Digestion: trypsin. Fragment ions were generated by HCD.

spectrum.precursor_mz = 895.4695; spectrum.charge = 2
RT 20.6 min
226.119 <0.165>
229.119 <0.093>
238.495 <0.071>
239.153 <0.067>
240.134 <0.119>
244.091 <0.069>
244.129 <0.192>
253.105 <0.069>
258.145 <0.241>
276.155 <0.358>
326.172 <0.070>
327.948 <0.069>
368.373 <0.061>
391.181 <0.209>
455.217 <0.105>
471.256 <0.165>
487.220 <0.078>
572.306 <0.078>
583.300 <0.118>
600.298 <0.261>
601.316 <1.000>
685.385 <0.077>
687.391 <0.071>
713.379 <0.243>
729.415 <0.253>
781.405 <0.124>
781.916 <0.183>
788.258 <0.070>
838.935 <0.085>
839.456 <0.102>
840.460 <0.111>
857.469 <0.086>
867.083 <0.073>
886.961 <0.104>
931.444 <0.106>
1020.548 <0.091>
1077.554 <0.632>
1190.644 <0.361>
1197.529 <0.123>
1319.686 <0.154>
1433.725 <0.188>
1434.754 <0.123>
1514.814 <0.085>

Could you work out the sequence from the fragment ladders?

The precursor sits at m/z 895.4695 with charge 2+, so the neutral mass is 1788.924 Da.

Beginning at water plus a proton (19.018), read the y ions from the C-terminus:
y2 276.155: +257.137 = a gap, perhaps E + K, or R + T
y3 391.181: +115.026 = D
y5 601.316: +210.135 = a gap, perhaps L/I + P
y6 729.415: +128.099 = K
y7 857.469: +128.054 = Q
y8 1020.548: +163.079 = Y
y9 1077.554: +57.006 = G
y10 1190.644: +113.090 = L/I
y11 1319.686: +129.042 = E
y12 1433.725: +114.039 = N
Spacing between the final y ion and MH+: 356.21 = an unresolved gap

b-ion ladder, read starting at the N-terminus, from a single proton (1.007):
b2 229.119: +228.112 = a gap, perhaps D + L/I, or E + V, or M + P
b4 471.256: +242.137 = a gap, perhaps E + L/I, or K + N
b5 600.298: +129.042 = E
b6 713.379: +113.081 = L/I

Given the precursor mass, the b ion at 229.119 and the y ion at 1433.725 break bonds that are 128.10 apart: K

Together the steps give [gap 228.112]KNELGYQK[gap 210.135]D[gap 257.137], with each open stretch written as its mass. Each L may be isoleucine.

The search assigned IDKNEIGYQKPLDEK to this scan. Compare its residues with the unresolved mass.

The gap of 228.112 is ID, calculated 228.111.
The gap of 210.135 is PL, calculated 210.137.
The gap of 257.137 is EK, calculated 257.138.
Total: 1788.926 Da calculated, 1788.924 Da from the precursor.

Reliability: 0.99
Ion assignments: 229.119 [b_2], 244.091 [int(NE)], 244.129 [int(DK)], 258.145 [y_2-H2O], 276.155 [y_2], 326.172 [int(PLD)], 391.181 [y_3], 455.217 [int(PLDE)], 471.256 [b_4], 572.306 [a_5], 583.300 [y_5-H2O], 600.298 [b_5], 601.316 [y_5], 685.385 [a_6], 713.379 [b_6], 729.415 [y_6], 781.405 [y_13 2+], 838.935 [y_14 2+], 839.456 [y_7-H2O], 840.460 [y_7-NH3], 857.469 [y_7], 886.961 [parent-NH3 2+], 1020.548 [y_8], 1077.554 [y_9], 1190.644 [y_10], 1319.686 [y_11], 1433.725 [y_12]